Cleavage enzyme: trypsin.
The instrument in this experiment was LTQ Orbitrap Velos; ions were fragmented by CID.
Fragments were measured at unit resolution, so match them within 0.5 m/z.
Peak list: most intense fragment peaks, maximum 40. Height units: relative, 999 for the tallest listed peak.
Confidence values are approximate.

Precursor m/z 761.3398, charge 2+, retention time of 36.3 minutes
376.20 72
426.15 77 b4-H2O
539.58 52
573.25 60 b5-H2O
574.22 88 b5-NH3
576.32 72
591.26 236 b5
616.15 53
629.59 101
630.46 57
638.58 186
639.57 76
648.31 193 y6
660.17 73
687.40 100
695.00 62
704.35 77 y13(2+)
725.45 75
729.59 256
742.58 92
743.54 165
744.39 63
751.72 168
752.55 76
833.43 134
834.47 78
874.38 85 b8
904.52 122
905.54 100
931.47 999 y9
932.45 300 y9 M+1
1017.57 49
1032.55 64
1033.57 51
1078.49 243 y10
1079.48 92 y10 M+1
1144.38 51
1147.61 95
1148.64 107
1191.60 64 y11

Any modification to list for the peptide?
Yes, oxidation on M5.

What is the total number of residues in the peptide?
The peptide has 14 residues.

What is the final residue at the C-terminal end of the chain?
The residue is lysine (K).

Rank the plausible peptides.
NESLM(ox)PADPAMMAK - very strong

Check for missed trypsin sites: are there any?
Missed cleavages: none.

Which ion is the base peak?
The m/z 931.47 peak is y9, meaning the last 9 residues (PADPAMMAK), charge 1+.

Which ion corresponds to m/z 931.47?
The peak at m/z 931.47 belongs to y9, i.e. the last 9 residues (PADPAMMAK), charge 1+.